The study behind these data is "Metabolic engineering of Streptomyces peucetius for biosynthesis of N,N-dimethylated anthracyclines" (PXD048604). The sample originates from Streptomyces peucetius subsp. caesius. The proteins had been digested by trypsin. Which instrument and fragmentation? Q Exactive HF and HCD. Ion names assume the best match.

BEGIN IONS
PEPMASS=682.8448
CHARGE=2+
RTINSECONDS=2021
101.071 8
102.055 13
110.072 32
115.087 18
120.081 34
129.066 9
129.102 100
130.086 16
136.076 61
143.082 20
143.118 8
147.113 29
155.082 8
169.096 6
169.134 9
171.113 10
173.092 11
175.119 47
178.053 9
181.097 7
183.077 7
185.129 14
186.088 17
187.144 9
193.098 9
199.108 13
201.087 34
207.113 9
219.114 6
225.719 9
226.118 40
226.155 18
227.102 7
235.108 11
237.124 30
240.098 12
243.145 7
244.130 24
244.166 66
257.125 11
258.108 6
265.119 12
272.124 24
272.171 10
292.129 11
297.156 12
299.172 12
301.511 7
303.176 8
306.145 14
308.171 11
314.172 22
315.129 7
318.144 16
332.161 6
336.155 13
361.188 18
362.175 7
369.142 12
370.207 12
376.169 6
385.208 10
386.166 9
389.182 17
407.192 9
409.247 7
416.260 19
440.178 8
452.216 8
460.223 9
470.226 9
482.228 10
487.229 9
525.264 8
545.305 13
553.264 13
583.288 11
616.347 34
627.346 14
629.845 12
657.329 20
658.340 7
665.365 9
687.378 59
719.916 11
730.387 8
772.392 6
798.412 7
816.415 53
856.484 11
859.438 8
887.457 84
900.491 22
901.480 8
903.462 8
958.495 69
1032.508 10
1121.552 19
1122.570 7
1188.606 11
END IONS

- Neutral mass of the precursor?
  Neutral mass = 2 × (m/z − 1.00728) = 1363.675 Da.

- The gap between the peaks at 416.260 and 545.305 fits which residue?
  Observed 129.045, residue mass 129.043, matched to glutamate (E).

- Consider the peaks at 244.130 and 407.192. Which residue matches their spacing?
  The gap equals 163.062 and corresponds to tyrosine (Y), which has a residue mass of 163.063.

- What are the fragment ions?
  y1+ +R 175.119 | y2+ +Q 303.176 | y3+ +L 416.260 | y4+ +E 545.305 | y5+ +A 616.347 | y6+ +A 687.378 | y7+ +E 816.415 | y8+ +A 887.457 | y9+ +A 958.495 | y10+ +Y 1121.552 | b2+ +AA 143.082 | b3+ +T 244.130 | b4+ +Y 407.192 | y7-H2O+ 798.412 | b3-H2O+ 226.118 | b4-H2O+ 389.182 | b5-H2O+ 460.223 | a2+ 115.087 | AAE internal 272.124 | YAA internal 306.145 | AEL internal 314.172 | ATY-H2O internal 318.144 | ATY internal 336.155 | AAEL internal 385.208 | imm(Q) 101.071 | imm(E) 102.055 | imm(Y) 136.076

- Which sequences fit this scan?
  AATYAAEAAELQR (99%)